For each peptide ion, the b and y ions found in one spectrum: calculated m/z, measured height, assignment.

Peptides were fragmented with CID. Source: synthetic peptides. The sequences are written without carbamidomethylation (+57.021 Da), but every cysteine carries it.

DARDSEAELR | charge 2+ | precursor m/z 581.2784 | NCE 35
175.119	18	y1
187.071	2	b2
273.119	1	b5^2
288.203	242	y2
309.166	2	y5^2
343.172	20	b3
373.159	1	b7^2
410.196	1	y7^2
417.246	6	y3
437.680	2	b8^2
458.199	33	b4
488.246	83	y8^2
488.283	83	y4
494.223	2	b9^2
523.765	999	y9^2
545.231	5	b5
617.325	9	y5
674.274	50	b6
704.357	64	y6
745.311	22	b7
819.384	51	y7
874.354	248	b8
987.438	31	b9

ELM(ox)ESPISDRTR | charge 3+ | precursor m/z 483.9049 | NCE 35
175.119	2	y1
216.638	9	y3^2
243.134	8	b2
274.151	8	y4^2
317.667	83	y5^2
374.209	21	y6^2
390.169	6	b3
422.735	310	y7^2
432.268	3	y3
466.251	462	y8^2
519.212	2	b4
530.773	999	y9^2
547.295	1	y4
587.774	2	b10^2
604.290	110	y10^2
634.327	1	y5
638.298	2	b11^2
747.411	1	y6
816.381	1	b7
1018.440	1	b9

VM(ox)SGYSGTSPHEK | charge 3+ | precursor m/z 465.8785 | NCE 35
147.113	21	y1
207.111	9	y3^2
247.111	201	b2
255.637	35	y4^2
276.155	56	y2
299.153	71	y5^2
334.143	33	b3
349.677	71	y6^2
378.188	72	y7^2
391.165	85	b4
413.214	72	y3
421.704	71	y8^2
503.235	34	y9^2
510.267	287	y4
531.746	77	y10^2
554.228	79	b5
560.740	60	b11^2
575.262	999	y11^2
597.299	239	y5
625.261	89	b12^2
641.260	48	b6
648.780	475	y12^2
698.281	111	b7
698.347	111	y6
755.368	102	y7
799.329	20	b8
842.400	70	y8
886.361	5	b9
1005.464	4	y9
1062.485	1	y10
1120.473	1	b11
1149.517	1	y11

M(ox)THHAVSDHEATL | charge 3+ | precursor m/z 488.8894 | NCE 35
193.578	1	b3^2
233.150	107	y2
249.090	16	b2
262.108	13	b4^2
297.626	46	b5^2
304.187	11	y3
343.161	4	y6^2
347.160	103	b6^2
386.149	11	b3
390.677	20	b7^2
433.229	63	y4
436.211	77	y8^2
448.190	32	b8^2
471.730	65	y9^2
516.719	65	b9^2
523.208	38	b4
540.259	33	y10^2
570.288	8	y5
581.241	180	b10^2
594.245	49	b5
608.789	73	y11^2
616.759	661	b11^2
659.313	136	y12^2
667.283	999	b12^2
685.315	10	y6
693.314	10	b6
772.347	121	y7
780.346	2	b7
871.416	13	y8
895.373	16	b8
942.453	4	y9
1032.432	1	b9
1079.512	1	y10

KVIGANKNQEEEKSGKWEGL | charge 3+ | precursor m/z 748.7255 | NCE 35
228.171	15	b2
292.182	3	b6^2
316.674	4	y5^2
318.166	8	y3
341.255	60	b3
345.184	3	y6^2
356.229	17	b7^2
398.276	21	b4
413.251	13	b8^2
452.748	22	y8^2
469.313	44	b5
477.280	12	b9^2
504.245	40	y4
517.269	44	y9^2
541.801	81	b10^2
581.791	61	y10^2
583.356	40	b6
606.323	45	b11^2
632.340	32	y5
646.312	25	y11^2
670.844	121	b12^2
689.362	100	y6
710.341	14	y12^2
711.451	185	b7
734.891	111	b13^2
767.363	59	y13^2
776.394	188	y7
778.407	41	b14^2
806.918	68	b15^2
825.494	39	b8
831.410	64	y14^2
870.966	180	b16^2
888.432	100	y15^2
904.489	97	y8
923.950	124	y16^2
952.461	609	y17^2
953.553	143	b9
964.005	131	b17^2
1009.003	999	y18^2
1028.526	79	b18^2
1033.531	62	y9
1057.037	11	b19^2
1058.537	389	y19^2
1082.595	53	b10
1162.574	42	y10
1211.638	38	b11
1291.616	19	y11
1340.680	22	b12
1419.675	8	y12
1533.718	10	y13

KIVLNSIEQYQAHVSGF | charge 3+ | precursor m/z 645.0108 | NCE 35
223.108	54	y2
242.186	10	b2
309.156	3	y6^2
310.140	28	y3
328.211	3	b6^2
341.255	15	b3
373.185	13	y7^2
409.208	36	y4
449.274	28	b8^2
454.339	52	b4
454.717	52	y8^2
513.303	48	b9^2
518.746	54	y9^2
546.267	56	y5
568.382	20	b5
583.267	20	y10^2
594.835	50	b10^2
617.304	168	y6
639.809	1	y11^2
655.414	16	b6
658.864	42	b11^2
683.325	6	y12^2
694.383	58	b12^2
740.347	8	y13^2
745.363	95	y7
762.912	146	b13^2
768.498	65	b7
796.889	13	y14^2
812.446	260	b14^2
846.423	50	y15^2
855.962	608	b15^2
884.473	999	b16^2
897.540	39	b8
908.426	55	y8
1025.599	37	b9
1036.485	20	y9
1165.527	18	y10
1188.662	5	b10
1316.721	2	b11

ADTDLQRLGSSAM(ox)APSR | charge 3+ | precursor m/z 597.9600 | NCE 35
175.119	13	y1
180.106	6	y3^2
187.071	54	b2
262.151	20	y2
288.119	65	b3
289.142	69	y5^2
324.660	73	y6^2
359.204	423	y3
368.176	94	y7^2
400.698	86	b7^2
403.146	95	b4
411.692	100	y8^2
430.241	400	y4
440.203	124	y9^2
457.241	219	b8^2
485.751	305	b9^2
496.745	81	y10^2
516.230	223	b5
572.783	173	b11^2
574.796	438	y11^2
577.276	933	y5
608.302	116	b12^2
638.825	599	y12^2
644.289	123	b6
648.313	280	y6
681.820	245	b13^2
695.367	342	y13^2
717.338	253	b14^2
735.345	233	y7
752.880	398	y14^2
765.865	999	b15^2
800.390	155	b7
803.404	464	y15^2
809.380	18	b16^2
822.377	196	y8
860.918	106	y16^2
879.399	306	y9
913.474	117	b8
970.495	89	b9
992.483	48	y10
1057.527	55	b10
1144.559	36	b11
1215.596	21	b12

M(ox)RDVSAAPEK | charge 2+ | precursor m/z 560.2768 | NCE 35
258.145	53	y5^2
276.155	28	y2
303.139	6	b5^2
304.144	28	b2
338.658	43	b6^2
351.195	15	y7^2
373.208	786	y3
374.176	153	b7^2
419.171	123	b3
444.245	105	y4
486.759	40	y9^2
487.224	40	b9^2
515.282	242	y5
518.239	168	b4
602.314	50	y6
605.271	65	b5
676.308	201	b6
701.383	119	y7
747.345	999	b7
816.410	36	y8
844.398	14	b8
972.511	36	y9
973.441	234	b9